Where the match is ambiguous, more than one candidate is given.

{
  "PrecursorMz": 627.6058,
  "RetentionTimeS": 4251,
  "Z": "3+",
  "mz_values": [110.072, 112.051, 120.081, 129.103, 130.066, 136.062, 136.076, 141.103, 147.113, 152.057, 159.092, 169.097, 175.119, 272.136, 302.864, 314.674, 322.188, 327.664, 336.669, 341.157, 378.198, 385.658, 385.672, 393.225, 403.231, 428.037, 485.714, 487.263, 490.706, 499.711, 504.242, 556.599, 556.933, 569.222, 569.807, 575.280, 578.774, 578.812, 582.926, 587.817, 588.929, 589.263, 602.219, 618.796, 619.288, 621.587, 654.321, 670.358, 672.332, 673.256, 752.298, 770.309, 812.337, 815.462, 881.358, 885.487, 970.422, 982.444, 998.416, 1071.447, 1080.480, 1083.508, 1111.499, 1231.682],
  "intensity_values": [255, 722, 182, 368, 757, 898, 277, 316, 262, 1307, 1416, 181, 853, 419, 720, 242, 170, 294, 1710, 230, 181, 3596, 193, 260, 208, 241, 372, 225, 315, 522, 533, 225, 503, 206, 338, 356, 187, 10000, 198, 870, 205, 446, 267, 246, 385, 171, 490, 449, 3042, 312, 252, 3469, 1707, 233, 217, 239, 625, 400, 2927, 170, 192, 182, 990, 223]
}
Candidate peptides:
  LAHAC(cam)GSDWIPAGSS(ph)GSK - doubtful, 30%
  LAHAC(cam)GSDWIPAGSSGS(ph)K - doubtful, 30%
  LAHAC(cam)GSDWIPAGS(ph)SGSK - doubtful, 25%
Protein match: Neurochondrin (NCDN, Q9UBB6) | Location: 288-305 | Organism: Homo sapiens
Ions assigned for the first candidate: 385.658 -> y8++, 770.309 -> y8, 672.332 -> y8-H3PO4, 998.416 -> b9, 336.669 -> y8-H3PO4++, 812.337 -> b8, 159.092 -> imm W, 1111.499 -> b10, 970.422 -> a9, 504.242 -> y6-H3PO4, 499.711 -> b9++, 129.103 -> y1-H2O, 575.280 -> y7-H3PO4, 141.103 -> int. PA-CO, 490.706 -> b9-H2O++, 673.256 -> y7, 602.219 -> y6, 147.113 -> y1, 393.225 -> b4, 110.072 -> imm H, 752.298 -> y8-H2O, 1083.508 -> a10, 169.097 -> int. PA, 322.188 -> b3

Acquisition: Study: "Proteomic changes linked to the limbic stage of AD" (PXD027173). The analysed material came from Homo sapiens. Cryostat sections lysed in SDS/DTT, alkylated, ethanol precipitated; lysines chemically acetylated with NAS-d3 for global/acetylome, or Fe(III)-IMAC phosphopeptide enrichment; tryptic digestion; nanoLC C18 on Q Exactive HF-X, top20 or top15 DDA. Recorded for this sample: material: brain tissue, entorhinal cortex; clinical group: Alzheimer's disease (Braak stage III-IV); extract: Fe(III)-IMAC phosphopeptide enrichment. Enzyme used for proteolysis: trypsin. Fragmentation by HCD.